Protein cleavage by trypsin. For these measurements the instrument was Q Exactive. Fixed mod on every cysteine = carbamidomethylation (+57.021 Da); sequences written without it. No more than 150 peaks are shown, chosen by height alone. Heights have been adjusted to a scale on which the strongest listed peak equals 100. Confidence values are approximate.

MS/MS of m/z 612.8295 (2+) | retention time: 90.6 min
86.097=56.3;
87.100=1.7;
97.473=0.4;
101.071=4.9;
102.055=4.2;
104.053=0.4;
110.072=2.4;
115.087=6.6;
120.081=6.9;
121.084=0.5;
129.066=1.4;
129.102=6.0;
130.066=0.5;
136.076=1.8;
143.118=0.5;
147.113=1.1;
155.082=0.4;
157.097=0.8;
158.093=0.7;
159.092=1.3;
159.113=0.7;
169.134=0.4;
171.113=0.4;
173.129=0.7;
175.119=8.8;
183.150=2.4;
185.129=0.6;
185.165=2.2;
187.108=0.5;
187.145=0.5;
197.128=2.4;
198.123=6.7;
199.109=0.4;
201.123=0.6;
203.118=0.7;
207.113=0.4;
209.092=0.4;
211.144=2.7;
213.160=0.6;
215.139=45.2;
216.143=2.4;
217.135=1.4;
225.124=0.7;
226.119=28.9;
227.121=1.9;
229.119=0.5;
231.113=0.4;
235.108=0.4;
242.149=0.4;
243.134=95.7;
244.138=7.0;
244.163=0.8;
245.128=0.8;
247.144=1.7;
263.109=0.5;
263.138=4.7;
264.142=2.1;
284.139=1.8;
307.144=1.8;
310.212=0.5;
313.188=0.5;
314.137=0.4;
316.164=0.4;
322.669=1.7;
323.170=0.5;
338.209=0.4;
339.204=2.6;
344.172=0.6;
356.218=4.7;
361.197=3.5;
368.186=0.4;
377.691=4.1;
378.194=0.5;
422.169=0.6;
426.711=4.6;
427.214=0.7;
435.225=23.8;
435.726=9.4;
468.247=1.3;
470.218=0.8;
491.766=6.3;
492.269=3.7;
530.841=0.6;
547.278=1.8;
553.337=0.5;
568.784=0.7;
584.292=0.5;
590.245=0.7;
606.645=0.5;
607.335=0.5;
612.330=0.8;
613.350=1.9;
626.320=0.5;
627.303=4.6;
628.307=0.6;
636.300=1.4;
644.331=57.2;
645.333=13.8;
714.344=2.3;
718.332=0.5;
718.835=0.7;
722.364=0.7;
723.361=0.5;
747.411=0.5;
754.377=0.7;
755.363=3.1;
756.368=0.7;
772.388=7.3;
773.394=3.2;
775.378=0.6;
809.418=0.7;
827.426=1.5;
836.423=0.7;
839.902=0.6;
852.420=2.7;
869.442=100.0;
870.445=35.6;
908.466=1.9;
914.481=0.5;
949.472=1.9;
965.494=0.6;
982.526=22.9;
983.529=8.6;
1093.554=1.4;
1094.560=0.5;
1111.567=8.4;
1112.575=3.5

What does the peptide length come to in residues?
Number of residues: 9.

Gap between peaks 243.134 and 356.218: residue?
Difference 113.084, in line with leucine or isoleucine (L/I) (residue mass 113.084).

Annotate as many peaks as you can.
175.119 (y1 +R); 361.197 (y2 +W); 547.278 (y3 +W); 644.331 (y4 +P); 322.669 (y4 2+); 772.388 (y5 +Q); 869.442 (y6 +P); 435.225 (y6 2+); 982.526 (y7 +L); 491.766 (y7 2+); 1111.567 (y8 +E); 243.134 (b2 +IE); 356.218 (b3 +L); 158.093 (y1-NH3); 344.172 (y2-NH3); 626.320 (y4-H2O); 627.303 (y4-NH3); 755.363 (y5-NH3); 852.420 (y6-NH3); 426.711 (y6-NH3 2+); 965.494 (y7-NH3); 1093.554 (y8-H2O); 225.124 (b2-H2O); 338.209 (b3-H2O); 215.139 (a2); 183.150 (int(LP-CO)); 198.123 (int(PQ-CO)); 211.144 (int(LP)); 226.119 (int(PQ)); 284.139 (int(PW)); 323.170 (int(PQP)); 339.204 (int(LPQ)); 468.247 (int(ELPQ)); 470.218 (int(PWW)); 86.097 (imm(L/I)); 101.071 (imm(Q)); 102.055 (imm(E)); 159.092 (imm(W)); 87.100 (imm(L/I) 13C); 216.143 (a2 13C); 227.121 (int(PQ) 13C); 244.138 (b2 13C); 427.214 (y6-NH3 2+ 13C); 435.726 (y6 2+ 13C); 492.269 (y7 2+ 13C); 628.307 (y4-NH3 13C); 645.333 (y4 13C); 756.368 (y5-NH3 13C); 773.394 (y5 13C); 870.445 (y6 13C); 983.529 (y7 13C); 1094.560 (y8-H2O 13C); 1112.575 (y8 13C)

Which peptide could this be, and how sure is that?
IELPQPWWR
Probability correct: 99%

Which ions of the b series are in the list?
b2 and b3.

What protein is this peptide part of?
Glutamyl-tRNA(Gln) amidotransferase subunit A (gatA, A0ABX6EPP8, Methylocystis rosea), residues 486 to 494.

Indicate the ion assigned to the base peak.
m/z 869.442 is identified as y6, representing the last 6 residues (PQPWWR), charge 1+.

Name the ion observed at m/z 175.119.
m/z 175.119 = y1; the last residue (R), charge 1+.